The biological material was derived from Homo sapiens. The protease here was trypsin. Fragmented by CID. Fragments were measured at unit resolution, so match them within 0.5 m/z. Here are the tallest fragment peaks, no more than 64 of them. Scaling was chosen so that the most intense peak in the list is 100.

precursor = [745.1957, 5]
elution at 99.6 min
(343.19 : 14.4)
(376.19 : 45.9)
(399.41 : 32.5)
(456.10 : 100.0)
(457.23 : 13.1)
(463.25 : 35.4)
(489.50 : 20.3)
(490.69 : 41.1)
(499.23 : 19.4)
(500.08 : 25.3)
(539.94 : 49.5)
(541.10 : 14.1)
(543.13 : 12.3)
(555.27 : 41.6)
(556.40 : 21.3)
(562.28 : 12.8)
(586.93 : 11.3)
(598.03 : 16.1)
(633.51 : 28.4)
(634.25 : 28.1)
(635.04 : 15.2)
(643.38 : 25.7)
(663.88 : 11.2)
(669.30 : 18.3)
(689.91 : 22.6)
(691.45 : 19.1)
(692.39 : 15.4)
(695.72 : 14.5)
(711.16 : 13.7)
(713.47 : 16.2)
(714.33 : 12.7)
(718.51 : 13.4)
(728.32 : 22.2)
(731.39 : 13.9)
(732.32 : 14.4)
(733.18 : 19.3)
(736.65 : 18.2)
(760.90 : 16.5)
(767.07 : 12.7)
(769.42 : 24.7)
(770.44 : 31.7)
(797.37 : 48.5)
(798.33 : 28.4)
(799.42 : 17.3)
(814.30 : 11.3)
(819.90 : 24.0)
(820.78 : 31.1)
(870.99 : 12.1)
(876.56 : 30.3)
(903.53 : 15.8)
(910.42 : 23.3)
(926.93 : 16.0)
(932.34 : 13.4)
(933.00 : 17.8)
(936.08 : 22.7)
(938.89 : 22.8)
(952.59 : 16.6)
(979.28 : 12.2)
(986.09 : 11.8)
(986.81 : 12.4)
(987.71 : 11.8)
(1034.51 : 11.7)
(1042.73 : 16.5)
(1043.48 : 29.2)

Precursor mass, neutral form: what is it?
Using (m/z − 1.00728) × 5, the mass is 3720.942 Da.

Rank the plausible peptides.
(tmt)-ILVNQLSVDDVNVLTC(cam)ATGTLSNLTC(cam)NNSK(tmt) - almost certain

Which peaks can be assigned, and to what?
b1 = 343.19, y1 = 376.19, b2 = 456.10, b2 isotope = 457.23, y2 = 463.25, b3 = 555.27, b4 = 669.30, a5 or y12^2+ = 769.42, b12^2+ = 770.44, b5 = 797.37, b5 isotope = 798.33, b14^2+ = 876.56, b6 = 910.42, y16^2+ = 986.09, b17^2+ or y17^2+ = 1042.73

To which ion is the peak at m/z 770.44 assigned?
The peak at m/z 770.44 is the ion b12^2+, which here means the first 12 residues (ILVNQLSVDDVN), charge 2+.

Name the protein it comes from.
Junction plakoglobin (JUP, P14923), residues 395 to 424.

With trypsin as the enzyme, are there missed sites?
No missed sites.